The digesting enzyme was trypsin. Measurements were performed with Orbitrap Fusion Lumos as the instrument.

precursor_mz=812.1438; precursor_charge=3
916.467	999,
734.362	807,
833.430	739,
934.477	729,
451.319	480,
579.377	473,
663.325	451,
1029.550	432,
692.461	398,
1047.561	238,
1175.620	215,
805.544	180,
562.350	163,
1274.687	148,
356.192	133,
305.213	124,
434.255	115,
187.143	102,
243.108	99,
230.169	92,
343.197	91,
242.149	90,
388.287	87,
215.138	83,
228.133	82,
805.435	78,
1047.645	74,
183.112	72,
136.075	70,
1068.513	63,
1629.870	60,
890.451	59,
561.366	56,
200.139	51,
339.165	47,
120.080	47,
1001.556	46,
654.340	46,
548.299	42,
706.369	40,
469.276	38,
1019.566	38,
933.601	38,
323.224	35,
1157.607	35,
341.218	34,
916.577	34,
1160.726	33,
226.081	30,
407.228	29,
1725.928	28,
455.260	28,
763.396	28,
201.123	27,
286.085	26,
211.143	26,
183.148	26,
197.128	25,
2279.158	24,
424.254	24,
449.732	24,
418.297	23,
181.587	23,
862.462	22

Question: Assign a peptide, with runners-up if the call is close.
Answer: [TMTpro]-ENDAVTIQVLNQLIQK[TMTpro]
Posterior probability: 0.99
Runners-up: nothing close

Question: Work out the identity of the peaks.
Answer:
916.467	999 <b6-18>,
734.362	807 <b4>,
833.430	739 <b5>,
934.477	729 <b6>,
451.319	480 <y1>,
579.377	473 <y2>,
663.325	451 <b3>,
1029.550	432 <b7-18>,
692.461	398 <y3>,
1047.561	238 <b7>,
1175.620	215 <b8>,
805.544	180 <y4>,
562.350	163 <y2-17>,
1274.687	148 <b9>,
356.192	133 <internal LNQ>,
305.213	124 <intact tag>,
434.255	115 <b1>,
187.143	102 <internal TI-28>,
243.108	99 <internal NQ>,
230.169	92 <?>,
343.197	91 <internal TIQ>,
242.149	90 <internal IQ>,
388.287	87 <?>,
215.138	83 <internal TI>,
228.133	82 <internal QV>,
805.435	78 <a5>,
1047.645	74 <y6>,
183.112	72 <internal VT-18>,
136.075	70 <?>,
1068.513	63 <?>,
1629.870	60 <b12>,
890.451	59 <?>,
561.366	56 <y2-18>,
200.139	51 <internal QV-28>,
339.165	47 <?>,
120.080	47 <?>,
1001.556	46 <?>,
654.340	46 <?>,
548.299	42 <b2>,
706.369	40 <a4>,
469.276	38 <internal LNQL>,
1019.566	38 <a7>,
933.601	38 <y5>,
323.224	35 <?>,
1157.607	35 <b8-18>,
341.218	34 <internal IQV>,
916.577	34 <y5-17>,
1160.726	33 <y7>,
226.081	30 <?>,
407.228	29 <?>,
1725.928	28 <b13-17>,
455.260	28 <internal QVLN>,
763.396	28 <?>,
201.123	27 <internal VT>,
286.085	26 <?>,
211.143	26 <?>,
183.148	26 <?>,
197.128	25 <internal TI-18>,
2279.158	24 <?>,
424.254	24 <?>,
449.732	24 <?>,
418.297	23 <?>,
181.587	23 <?>,
862.462	22 <?>

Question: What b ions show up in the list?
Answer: b1, b2, b3, b4, b5, b6, b7, b8, b9 and b12.

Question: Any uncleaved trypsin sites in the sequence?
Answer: None were missed.

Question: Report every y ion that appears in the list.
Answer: y1, y2, y3, y4, y5, y6 and y7.